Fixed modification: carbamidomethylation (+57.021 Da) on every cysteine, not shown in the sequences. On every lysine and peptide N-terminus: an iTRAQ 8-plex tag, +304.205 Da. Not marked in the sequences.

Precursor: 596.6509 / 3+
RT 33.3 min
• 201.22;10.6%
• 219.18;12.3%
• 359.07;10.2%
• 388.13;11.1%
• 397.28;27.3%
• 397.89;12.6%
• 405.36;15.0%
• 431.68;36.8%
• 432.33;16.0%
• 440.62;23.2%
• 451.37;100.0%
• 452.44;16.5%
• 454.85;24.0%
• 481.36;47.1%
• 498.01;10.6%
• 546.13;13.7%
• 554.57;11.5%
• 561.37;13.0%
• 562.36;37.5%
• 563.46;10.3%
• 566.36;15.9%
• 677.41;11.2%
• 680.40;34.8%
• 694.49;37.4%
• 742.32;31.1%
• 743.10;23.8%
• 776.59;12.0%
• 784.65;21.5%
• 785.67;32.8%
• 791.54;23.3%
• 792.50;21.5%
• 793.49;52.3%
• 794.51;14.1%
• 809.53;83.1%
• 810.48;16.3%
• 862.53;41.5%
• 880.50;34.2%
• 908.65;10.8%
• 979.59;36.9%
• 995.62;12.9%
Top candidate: TCNLSVDDQK
Assignment confidence: 0.99
Error: -2.0 ppm
Explained intensity: 65%
Residues the ladder does not order: T1-C2, D8-Q9
Fragment matches: 451.37 y1, 809.53 y4, 793.49 b4, 481.36 b6-H2O 2+, 862.53 b5-H2O, 694.49 y3, 979.59 b6, 680.40 b3, 880.50 b5, 397.28 b4 2+, 454.85 y5 2+, 791.54 y4-H2O, 452.44 y1 isotope, 810.48 y4 isotope, 566.36 b2, 405.36 y4 2+, 794.51 b4 isotope, 561.37 y2-H2O, 995.62 y6, 677.41 y3-NH3, 908.65 y5

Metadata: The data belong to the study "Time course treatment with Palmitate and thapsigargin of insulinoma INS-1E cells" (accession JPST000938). The sample is from Rattus rattus. Recorded for this sample: material: INS-1E insulinoma cells; strain: INS-1E. The enzyme used for digestion was trypsin. Tandem mass spectra were obtained on LTQ Orbitrap Velos by means of CID fragmentation. Expect fragment mass errors of up to 0.5 m/z.